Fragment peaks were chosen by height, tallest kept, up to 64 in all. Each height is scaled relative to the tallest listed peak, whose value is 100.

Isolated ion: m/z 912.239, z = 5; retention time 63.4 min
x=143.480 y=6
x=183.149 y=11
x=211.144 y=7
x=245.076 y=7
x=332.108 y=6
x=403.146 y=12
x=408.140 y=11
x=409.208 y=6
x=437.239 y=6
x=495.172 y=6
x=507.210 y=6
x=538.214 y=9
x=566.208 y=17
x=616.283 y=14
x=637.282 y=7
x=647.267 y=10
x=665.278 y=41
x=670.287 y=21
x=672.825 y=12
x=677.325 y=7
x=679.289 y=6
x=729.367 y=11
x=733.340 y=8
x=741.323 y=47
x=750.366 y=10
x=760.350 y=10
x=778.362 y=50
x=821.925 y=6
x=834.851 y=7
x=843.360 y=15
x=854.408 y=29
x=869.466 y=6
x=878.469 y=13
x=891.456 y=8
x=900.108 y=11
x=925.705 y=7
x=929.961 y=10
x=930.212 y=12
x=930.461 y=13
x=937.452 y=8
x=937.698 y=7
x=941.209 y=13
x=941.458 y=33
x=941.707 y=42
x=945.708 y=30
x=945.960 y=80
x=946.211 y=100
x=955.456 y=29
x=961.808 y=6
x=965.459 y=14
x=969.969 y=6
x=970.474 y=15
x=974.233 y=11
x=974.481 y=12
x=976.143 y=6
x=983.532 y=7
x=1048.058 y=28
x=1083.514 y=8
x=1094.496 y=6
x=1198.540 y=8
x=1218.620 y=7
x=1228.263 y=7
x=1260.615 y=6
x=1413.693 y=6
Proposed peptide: ASDEYVLPPLEANDLDEHLIGKLPIEPNEM(ox)DQTLANM(ox)FDK (prob. 0.90)
Theoretical neutral mass: 4556.1615 Da
Intensity explained: 41%
Taxon: Caenorhabditis elegans
Measured neutral mass: 4556.159 Da
Residues whose order the peaks leave open: A1-E4, P9-E26, P27-M30, N36-M37, F38-K40
Annotated peaks:
- y(3), 409.208
- y(5), 670.287
- y(6), 741.323
- y(7), 854.408
- y(8), 955.456
- y(9), 1083.514
- y(10), 1198.540
- y(14) 2+, 843.360
- y(32) 3+, 1228.263
- y(33) 3+, 1260.615
- b(4), 403.146
- b(5), 566.208
- b(6), 665.278
- b(7), 778.362
- y(6)-CH4SO, 677.325
- y(8)-CH4SO, 891.456
- y(8)-H2O, 937.452
- y(14)-NH3 2+, 834.851
- b(6)-H2O, 647.267
- b(7)-H2O, 760.350
- a(5), 538.214
- a(6), 637.282
- a(7), 750.366
- internal-SDE, 332.108
- internal-DEY, 408.140
- internal-PPLE, 437.239
- internal-SDEY, 495.172
- internal-DEYV, 507.210

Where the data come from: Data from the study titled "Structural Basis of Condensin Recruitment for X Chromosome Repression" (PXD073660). The sample comes from Caenorhabditis elegans. The study asks how the C. elegans dosage compensation condensin IDC is recruited to the X chromosomes and identifies SDC-3 as an adaptor binding the DPY-27 elbow. Purified recombinant condensin IDC subcomplexes and SDC-3 fragments were cross-linked with BS3 and analysed by cross-linking mass spectrometry to support cryo-EM structural modelling. Recombinant proteins cross-linked with 0.5 mM BS3, cross-linked bands excised from SDS-PAGE, in-gel trypsin digest; Vanquish Neo with 50 cm µPAC Neo column, 60 min gradient; Orbitrap Ascend DDA, stepped HCD. The sample: treatment: BS3 cross-linking; dose: 0.5 mM BS3; extract: in-gel trypsin digest of cross-linked bands. Protein cleavage by trypsin. The instrument used was Orbitrap Ascend.